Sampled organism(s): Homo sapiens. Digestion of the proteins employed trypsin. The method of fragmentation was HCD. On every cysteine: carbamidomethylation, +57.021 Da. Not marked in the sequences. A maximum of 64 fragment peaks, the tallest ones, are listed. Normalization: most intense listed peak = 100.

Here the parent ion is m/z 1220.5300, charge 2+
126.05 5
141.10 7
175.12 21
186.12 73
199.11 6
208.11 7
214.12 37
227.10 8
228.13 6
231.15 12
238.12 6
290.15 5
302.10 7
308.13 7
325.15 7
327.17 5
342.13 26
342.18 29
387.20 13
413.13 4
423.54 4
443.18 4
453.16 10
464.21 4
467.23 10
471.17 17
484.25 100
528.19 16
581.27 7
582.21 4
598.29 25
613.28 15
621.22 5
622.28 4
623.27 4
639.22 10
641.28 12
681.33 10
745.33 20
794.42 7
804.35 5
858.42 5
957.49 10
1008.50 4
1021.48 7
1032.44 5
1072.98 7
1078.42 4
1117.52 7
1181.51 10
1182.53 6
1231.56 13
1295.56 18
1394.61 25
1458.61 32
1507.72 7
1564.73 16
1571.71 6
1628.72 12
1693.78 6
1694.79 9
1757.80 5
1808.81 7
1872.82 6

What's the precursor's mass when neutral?
2439.045 Da, where the mass equals 2 times (m/z − 1.00728).

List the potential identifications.
1. NVQPEDEGIYNCYIM[Oxidation]NPPDR, 99%

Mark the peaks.
175.12 y1
290.15 y2
387.20 y3
484.25 y4
598.29 y5
745.33 y6
858.42 y7
1021.48 y8
1181.51 y9
1295.56 y10
1458.61 y11
1571.71 y12
1628.72 y13
214.12 b2
342.18 b3
467.23 y4-NH3
581.27 y5-NH3
681.33 y6-CH4SO
794.42 y7-CH4SO
957.49 y8-CH4SO
1117.52 y9-CH4SO
1231.56 y10-CH4SO
1394.61 y11-CH4SO
1564.73 y13-CH4SO
325.15 b3-NH3
186.12 a2
199.11 internal PE-CO
227.10 internal PE
228.13 internal VQ
302.10 internal DEG
342.13 internal PED
471.17 internal PEDE
528.19 internal PEDEG
641.28 internal PEDEGI

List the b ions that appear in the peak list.
b2 and b3.